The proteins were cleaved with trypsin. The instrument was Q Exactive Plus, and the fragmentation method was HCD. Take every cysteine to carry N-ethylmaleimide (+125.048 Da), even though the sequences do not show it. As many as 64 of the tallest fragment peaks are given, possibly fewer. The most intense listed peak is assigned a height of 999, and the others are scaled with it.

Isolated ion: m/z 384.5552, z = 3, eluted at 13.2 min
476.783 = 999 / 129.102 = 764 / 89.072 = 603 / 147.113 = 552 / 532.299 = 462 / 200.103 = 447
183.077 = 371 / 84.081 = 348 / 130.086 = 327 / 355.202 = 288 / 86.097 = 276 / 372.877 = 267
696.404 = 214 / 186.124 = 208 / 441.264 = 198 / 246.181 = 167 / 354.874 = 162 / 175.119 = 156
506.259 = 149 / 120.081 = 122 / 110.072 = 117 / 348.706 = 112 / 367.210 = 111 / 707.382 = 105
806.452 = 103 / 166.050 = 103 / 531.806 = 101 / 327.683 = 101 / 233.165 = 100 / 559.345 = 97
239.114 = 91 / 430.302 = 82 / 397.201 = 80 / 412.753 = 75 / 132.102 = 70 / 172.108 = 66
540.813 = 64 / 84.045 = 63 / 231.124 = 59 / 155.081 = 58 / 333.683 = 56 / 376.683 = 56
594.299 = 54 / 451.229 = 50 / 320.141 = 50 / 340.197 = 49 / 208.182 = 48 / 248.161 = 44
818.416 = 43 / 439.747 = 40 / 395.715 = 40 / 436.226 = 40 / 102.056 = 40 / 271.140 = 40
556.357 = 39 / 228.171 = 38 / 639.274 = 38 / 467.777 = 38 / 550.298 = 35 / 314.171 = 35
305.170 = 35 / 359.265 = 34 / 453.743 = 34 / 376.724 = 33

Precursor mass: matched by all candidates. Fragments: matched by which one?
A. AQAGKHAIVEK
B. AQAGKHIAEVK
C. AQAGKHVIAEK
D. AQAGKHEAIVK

AQAGKHEAIVK (D).

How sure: 99%
Interpreted peaks: 84.045 (immonium E-H2O), 84.081 (immonium K-NH3), 86.097 (immonium L/I), 102.056 (immonium E), 110.072 (immonium H), 129.102 (y1-H2O), 130.086 (y1-NH3), 147.113 (y1), 172.108 (a2), 183.077 (b2-NH3), 186.124 (int GK), 200.103 (b2), 228.171 (y2-H2O), 246.181 (y2), 271.140 (b3), 314.171 (int EAI), 348.706 (y6^2), 359.265 (y3), 397.201 (b8^2), 412.753 (y7^2), 430.302 (y4), 441.264 (y8^2), 451.229 (int HEAI), 453.743 (b9^2), 467.777 (y9-H2O^2), 476.783 (y9^2), 531.806 (y10-H2O^2), 532.299 (y10-NH3^2), 540.813 (y10^2), 559.345 (y5), 696.404 (y6)